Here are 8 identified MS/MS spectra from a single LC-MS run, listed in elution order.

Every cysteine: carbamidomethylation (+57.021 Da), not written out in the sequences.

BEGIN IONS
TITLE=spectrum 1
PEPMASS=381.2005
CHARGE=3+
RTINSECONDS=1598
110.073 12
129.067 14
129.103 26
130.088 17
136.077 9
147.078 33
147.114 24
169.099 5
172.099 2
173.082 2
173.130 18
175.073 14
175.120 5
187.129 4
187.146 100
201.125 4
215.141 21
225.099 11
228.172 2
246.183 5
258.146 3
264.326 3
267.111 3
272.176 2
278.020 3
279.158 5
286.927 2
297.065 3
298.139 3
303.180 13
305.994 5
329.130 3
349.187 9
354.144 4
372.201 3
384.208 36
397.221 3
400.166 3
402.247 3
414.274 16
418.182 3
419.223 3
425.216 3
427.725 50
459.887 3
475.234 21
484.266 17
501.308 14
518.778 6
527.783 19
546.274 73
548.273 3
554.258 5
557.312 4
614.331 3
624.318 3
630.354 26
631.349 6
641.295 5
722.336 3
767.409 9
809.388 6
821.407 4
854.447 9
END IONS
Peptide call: SSISHESPAVK
Confidence: near certain
Fragment annotation:
mz,ion
110.073,imm H
129.103,y(1)-18
130.088,y(1)-17
147.078,a(2)
147.114,y(1)
169.099,internal-PA
173.130,internal-SI-28
175.073,b(2)
201.125,internal-SI
225.099,internal-SH
228.172,y(2)-18
246.183,y(2)
267.111,internal-HE
354.144,internal-SHE
384.208,y(7)^2+
414.274,y(4)
425.216,internal-SISH
427.725,y(8)^2+
484.266,y(9)^2+
501.308,y(5)
518.778,y(10)-18^2+
527.783,y(10)^2+
630.354,y(6)
641.295,b(6)
767.409,y(7)
854.447,y(8)

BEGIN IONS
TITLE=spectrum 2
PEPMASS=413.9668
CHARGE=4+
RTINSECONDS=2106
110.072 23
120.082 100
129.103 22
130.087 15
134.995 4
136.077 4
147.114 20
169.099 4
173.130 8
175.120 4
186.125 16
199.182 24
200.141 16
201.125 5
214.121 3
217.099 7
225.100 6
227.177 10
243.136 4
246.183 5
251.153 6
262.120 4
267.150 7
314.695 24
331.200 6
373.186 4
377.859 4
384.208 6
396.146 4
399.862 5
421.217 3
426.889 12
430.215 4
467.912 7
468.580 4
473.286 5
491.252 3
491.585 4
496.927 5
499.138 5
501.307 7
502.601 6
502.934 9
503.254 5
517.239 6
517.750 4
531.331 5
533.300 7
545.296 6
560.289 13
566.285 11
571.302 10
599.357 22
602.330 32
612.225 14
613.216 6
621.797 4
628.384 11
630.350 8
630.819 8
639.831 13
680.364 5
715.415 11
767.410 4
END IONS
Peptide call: FNIHSSISHESPAVK
Confidence: near certain
Fragment annotation:
mz,ion
110.072,imm H
120.082,imm F
129.103,y(1)-18
130.087,y(1)-17
147.114,y(1)
246.183,y(2)
262.120,b(2)
384.208,y(7)^2+
426.889,y(12)^3+
501.307,y(5)
502.601,y(14)^3+
502.934,y(14)^3+ isotope
503.254,b(9)-18^2+
571.302,y(11)^2+
630.350,y(6)
630.819,y(12)-18^2+
639.831,y(12)^2+
767.410,y(7)

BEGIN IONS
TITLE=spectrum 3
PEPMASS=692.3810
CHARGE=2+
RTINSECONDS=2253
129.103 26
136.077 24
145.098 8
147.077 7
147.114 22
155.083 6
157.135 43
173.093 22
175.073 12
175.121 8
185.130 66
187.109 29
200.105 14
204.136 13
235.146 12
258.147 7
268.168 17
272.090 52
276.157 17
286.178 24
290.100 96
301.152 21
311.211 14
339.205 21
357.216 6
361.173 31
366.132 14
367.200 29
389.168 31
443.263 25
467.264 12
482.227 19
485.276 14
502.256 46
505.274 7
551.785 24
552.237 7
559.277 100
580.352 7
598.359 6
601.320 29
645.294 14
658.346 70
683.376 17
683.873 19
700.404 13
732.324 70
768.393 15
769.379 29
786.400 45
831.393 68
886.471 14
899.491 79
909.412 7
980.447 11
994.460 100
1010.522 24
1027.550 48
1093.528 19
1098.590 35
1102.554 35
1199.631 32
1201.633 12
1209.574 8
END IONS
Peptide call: LATAQLQVGPEEK
Confidence: near certain
Fragment annotation:
mz,ion
129.103,y(1)-18
145.098,internal-AT-28
147.114,y(1)
155.083,internal-GP
157.135,a(2)
173.093,internal-AT
185.130,b(2)
200.105,internal-AQ
258.147,y(2)-18
268.168,b(3)-18
276.157,y(2)
286.178,b(3)
301.152,internal-TAQ
339.205,b(4)-18
357.216,b(4)
467.264,b(5)-18
485.276,b(5)
502.256,y(4)
505.274,y(9)-18^2+
559.277,y(5)
580.352,b(6)-18
598.359,b(6)
658.346,y(6)
683.376,p-18^2+
683.873,p-17^2+
768.393,y(7)-18
769.379,y(7)-17
786.400,y(7)
899.491,y(8)
1010.522,y(9)-17
1027.550,y(9)
1098.590,y(10)
1199.631,y(11)

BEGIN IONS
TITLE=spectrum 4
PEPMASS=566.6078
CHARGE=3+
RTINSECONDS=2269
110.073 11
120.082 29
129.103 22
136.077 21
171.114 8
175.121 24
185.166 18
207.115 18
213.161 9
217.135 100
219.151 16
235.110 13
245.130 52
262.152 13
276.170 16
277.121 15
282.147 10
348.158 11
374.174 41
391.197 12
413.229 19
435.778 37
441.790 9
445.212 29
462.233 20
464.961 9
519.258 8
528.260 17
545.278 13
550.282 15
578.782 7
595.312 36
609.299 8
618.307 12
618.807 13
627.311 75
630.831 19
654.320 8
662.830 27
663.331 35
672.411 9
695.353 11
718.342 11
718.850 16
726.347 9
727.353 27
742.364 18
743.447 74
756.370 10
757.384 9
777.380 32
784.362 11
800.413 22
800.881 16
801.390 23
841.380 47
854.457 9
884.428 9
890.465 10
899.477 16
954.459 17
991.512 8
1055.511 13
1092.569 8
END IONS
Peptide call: PFEAPTTLGSM(ox)HHTR
Confidence: near certain
Fragment annotation:
mz,ion
110.073,imm H
120.082,imm F
171.114,internal-LG
175.121,y(1)
207.115,y(3)^2+
217.135,a(2)
245.130,b(2)
276.170,y(2)
277.121,internal-FE
348.158,internal-FEA
374.174,b(3)
413.229,y(3)
445.212,b(4)
519.258,y(9)-18^2+
528.260,y(9)^2+
545.278,p-64^3+
550.282,y(4)
578.782,y(10)^2+
595.312,y(11)-64^2+
618.307,y(11)-18^2+
618.807,y(11)-18^2+ isotope
627.311,y(11)^2+
630.831,y(12)-64^2+
654.320,y(12)-17^2+
662.830,y(12)^2+
663.331,y(12)^2+ isotope
695.353,y(13)-64^2+
718.342,y(13)-18^2+
718.850,y(13)-18^2+ isotope
726.347,b(7)-18
727.353,y(13)^2+
777.380,y(7)-64
784.362,y(6)
800.881,y(14)^2+
841.380,y(7)
890.465,y(8)-64
954.459,y(8)
991.512,y(9)-64
1055.511,y(9)
1092.569,y(10)-64

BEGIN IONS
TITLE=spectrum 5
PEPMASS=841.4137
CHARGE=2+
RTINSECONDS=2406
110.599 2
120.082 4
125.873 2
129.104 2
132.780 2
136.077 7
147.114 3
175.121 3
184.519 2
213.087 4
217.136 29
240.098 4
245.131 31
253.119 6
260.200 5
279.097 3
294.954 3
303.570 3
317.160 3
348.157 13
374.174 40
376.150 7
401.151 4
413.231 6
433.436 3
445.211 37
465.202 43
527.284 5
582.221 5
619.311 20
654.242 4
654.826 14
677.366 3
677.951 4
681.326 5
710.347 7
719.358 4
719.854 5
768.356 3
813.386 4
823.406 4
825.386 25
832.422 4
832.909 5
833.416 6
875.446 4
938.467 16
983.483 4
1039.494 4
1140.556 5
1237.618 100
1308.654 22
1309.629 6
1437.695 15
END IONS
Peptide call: PFEAPTTLGSMHHTR
Confidence: near certain
Fragment annotation:
mz,ion
120.082,imm F
175.121,y(1)
217.136,a(2)
245.131,b(2)
348.157,internal-FEA
374.174,b(3)
413.231,y(3)
445.211,b(4)
619.311,y(11)^2+
654.826,y(12)^2+
681.326,y(5)
710.347,y(13)-18^2+
719.358,y(13)^2+
719.854,y(13)^2+ isotope
768.356,y(6)
825.386,y(7)
832.909,p-17^2+
833.416,p-17^2+ isotope
938.467,y(8)
983.483,b(10)-18
1039.494,y(9)
1140.556,y(10)
1237.618,y(11)
1308.654,y(12)
1437.695,y(13)

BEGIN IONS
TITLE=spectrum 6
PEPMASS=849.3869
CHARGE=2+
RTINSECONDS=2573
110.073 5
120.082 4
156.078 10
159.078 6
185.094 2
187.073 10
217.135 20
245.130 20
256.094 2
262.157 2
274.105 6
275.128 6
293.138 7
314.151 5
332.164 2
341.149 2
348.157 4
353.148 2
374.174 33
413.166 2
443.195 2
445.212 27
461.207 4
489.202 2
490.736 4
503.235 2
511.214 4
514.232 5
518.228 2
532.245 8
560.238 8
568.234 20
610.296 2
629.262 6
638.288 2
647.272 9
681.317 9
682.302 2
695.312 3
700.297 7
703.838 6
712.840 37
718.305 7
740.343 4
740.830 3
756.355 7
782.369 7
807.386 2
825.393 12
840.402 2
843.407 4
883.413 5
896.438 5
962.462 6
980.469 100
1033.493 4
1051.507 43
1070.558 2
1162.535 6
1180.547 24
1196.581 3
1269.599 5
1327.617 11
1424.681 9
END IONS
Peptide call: DASPFEAPTTLGSMHH
Confidence: near certain
Fragment annotation:
mz,ion
110.073,imm H
120.082,imm F
156.078,y(1)
159.078,a(2)
185.094,internal-SP
187.073,b(2)
217.135,internal-PF-28
245.130,internal-PF
256.094,b(3)-18
274.105,b(3)
275.128,y(2)-18
293.138,y(2)
314.151,internal-SPF-18
332.164,internal-SPF
348.157,internal-FEA
353.148,b(4)-18
374.174,internal-PFE
413.166,internal-GSMH
445.212,internal-PFEA
461.207,internal-SPFE
490.736,y(9)^2+
511.214,y(4)
518.228,b(5)
568.234,y(5)
629.262,b(6)-18
647.272,b(6)
681.317,y(6)
700.297,b(7)-18
703.838,y(13)-18^2+
712.840,y(13)^2+
718.305,b(7)
756.355,y(14)^2+
782.369,y(7)
883.413,y(8)
962.462,y(9)-18
980.469,y(9)
1033.493,y(10)-18
1051.507,y(10)
1162.535,y(11)-18
1180.547,y(11)
1327.617,y(12)
1424.681,y(13)

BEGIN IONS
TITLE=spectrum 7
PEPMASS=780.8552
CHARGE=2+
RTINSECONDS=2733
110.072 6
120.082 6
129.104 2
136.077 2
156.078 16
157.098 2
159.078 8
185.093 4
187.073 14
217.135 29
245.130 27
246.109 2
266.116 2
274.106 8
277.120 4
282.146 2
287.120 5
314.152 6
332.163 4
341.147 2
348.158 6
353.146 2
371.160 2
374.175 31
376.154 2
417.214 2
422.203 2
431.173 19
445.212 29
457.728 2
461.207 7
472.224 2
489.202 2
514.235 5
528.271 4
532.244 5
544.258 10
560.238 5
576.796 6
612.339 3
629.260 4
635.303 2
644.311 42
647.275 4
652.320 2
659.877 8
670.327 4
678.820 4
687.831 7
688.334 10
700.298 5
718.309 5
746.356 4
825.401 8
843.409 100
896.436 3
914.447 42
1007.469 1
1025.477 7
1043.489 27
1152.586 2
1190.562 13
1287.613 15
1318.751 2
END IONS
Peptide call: DASPFEAPTTLGSMH
Confidence: near certain
Fragment annotation:
mz,ion
110.072,imm H
120.082,imm F
156.078,y(1)
157.098,internal-SP-28
159.078,a(2)
185.093,internal-SP
187.073,b(2)
217.135,internal-PF-28
245.130,internal-PF
246.109,a(3)
274.106,b(3)
277.120,internal-FE
287.120,y(2)
314.152,internal-SPF-18
332.163,internal-SPF
348.158,internal-FEA
353.146,b(4)-18
371.160,b(4)
374.175,internal-PFE
431.173,y(4)
445.212,internal-PFEA
457.728,y(9)^2+
461.207,internal-SPFE
544.258,y(5)
629.260,b(6)-18
635.303,y(12)-18^2+
644.311,y(12)^2+
647.275,b(6)
678.820,y(13)-18^2+
687.831,y(13)^2+
688.334,y(13)^2+ isotope
700.298,b(7)-18
718.309,b(7)
746.356,y(7)
825.401,y(8)-18
843.409,y(8)
896.436,y(9)-18
914.447,y(9)
1025.477,y(10)-18
1043.489,y(10)
1190.562,y(11)
1287.613,y(12)

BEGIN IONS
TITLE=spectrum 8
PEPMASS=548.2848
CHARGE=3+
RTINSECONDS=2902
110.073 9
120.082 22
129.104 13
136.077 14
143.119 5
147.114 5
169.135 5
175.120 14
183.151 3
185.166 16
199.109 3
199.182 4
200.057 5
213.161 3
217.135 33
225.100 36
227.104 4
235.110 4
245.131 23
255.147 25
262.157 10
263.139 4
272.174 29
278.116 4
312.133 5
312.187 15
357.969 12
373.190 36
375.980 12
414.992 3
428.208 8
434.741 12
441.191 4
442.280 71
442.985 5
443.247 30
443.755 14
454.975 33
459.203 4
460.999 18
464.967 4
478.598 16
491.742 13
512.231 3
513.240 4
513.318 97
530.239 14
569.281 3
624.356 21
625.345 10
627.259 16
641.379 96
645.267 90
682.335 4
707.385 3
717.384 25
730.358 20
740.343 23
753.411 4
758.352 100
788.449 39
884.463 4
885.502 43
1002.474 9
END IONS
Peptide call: SHSFADIPFQAGLPR
Confidence: near certain
Fragment annotation:
mz,ion
110.073,imm H
120.082,imm F
175.120,y(1)
217.135,internal-PF-28
225.100,b(2)
235.110,internal-SF
245.131,internal-PF
255.147,y(2)-17
272.174,y(2)
312.133,b(3)
373.190,internal-PFQ
428.208,b(8)^2+
434.741,y(8)-17^2+
441.191,b(4)-18
442.280,y(4)
459.203,b(4)
512.231,b(5)-18
513.318,y(5)
530.239,b(5)
624.356,y(6)-17
627.259,b(6)-18
641.379,y(6)
645.267,b(6)
730.358,a(7)
740.343,b(7)-18
758.352,b(7)
788.449,y(7)
885.502,y(8)
1002.474,b(9)

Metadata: The sample was prepared from Homo sapiens. Fragmentation method: HCD.